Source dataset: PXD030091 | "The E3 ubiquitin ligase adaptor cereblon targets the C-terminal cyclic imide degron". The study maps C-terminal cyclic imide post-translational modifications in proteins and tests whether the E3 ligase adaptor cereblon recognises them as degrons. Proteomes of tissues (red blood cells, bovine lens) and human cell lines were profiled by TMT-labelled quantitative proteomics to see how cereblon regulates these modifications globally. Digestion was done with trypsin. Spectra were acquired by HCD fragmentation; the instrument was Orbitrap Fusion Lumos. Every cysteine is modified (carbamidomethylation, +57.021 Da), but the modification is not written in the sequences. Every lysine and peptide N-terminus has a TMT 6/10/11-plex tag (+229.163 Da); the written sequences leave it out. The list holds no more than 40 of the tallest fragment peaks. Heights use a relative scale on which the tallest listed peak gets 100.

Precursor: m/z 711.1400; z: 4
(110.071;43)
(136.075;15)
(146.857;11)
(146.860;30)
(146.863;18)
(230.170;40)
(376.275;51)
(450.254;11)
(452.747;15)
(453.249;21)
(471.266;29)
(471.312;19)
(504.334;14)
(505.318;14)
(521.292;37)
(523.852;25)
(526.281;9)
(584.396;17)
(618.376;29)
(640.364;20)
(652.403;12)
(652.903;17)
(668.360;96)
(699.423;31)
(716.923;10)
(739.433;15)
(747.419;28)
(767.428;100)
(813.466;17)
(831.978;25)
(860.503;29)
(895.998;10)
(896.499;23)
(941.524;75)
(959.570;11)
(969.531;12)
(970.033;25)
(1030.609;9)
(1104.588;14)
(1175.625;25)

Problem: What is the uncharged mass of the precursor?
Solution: M = (m/z − 1.00728) × 4 = 2840.531 Da.

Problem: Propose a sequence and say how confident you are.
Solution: GYAFVHFETQEAADKAIEK (0.99)

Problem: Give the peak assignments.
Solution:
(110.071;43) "H immonium"
(136.075;15) "Y immonium"
(146.857;11) "unassigned"
(146.860;30) "unassigned"
(146.863;18) "unassigned"
(230.170;40) "whole tag"
(376.275;51) "y1"
(450.254;11) "b2"
(452.747;15) "b6++"
(453.249;21) "unassigned"
(471.266;29) "unassigned"
(471.312;19) "unassigned"
(504.334;14) "unassigned"
(505.318;14) "y2"
(521.292;37) "b3"
(523.852;25) "y5++"
(526.281;9) "b7++"
(584.396;17) "unassigned"
(618.376;29) "unassigned"
(640.364;20) "a4"
(652.403;12) "y8++"
(652.903;17) "y8++ 13C"
(668.360;96) "b4"
(699.423;31) "unassigned"
(716.923;10) "y9++"
(739.433;15) "a5"
(747.419;28) "unassigned"
(767.428;100) "b5"
(813.466;17) "unassigned"
(831.978;25) "unassigned"
(860.503;29) "unassigned"
(895.998;10) "y12++"
(896.499;23) "unassigned"
(941.524;75) "unassigned"
(959.570;11) "unassigned"
(969.531;12) "y13++"
(970.033;25) "y13++ 13C"
(1030.609;9) "unassigned"
(1104.588;14) "unassigned"
(1175.625;25) "unassigned"

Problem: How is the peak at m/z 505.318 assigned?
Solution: Peak at m/z 505.318, assigned y2: the last 2 residues (EK), charge 1+.

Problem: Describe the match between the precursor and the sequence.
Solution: The computed m/z is 711.1402; the error is therefore -0.3 ppm.

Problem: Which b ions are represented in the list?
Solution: b2, b3, b4, b5, b6 and b7.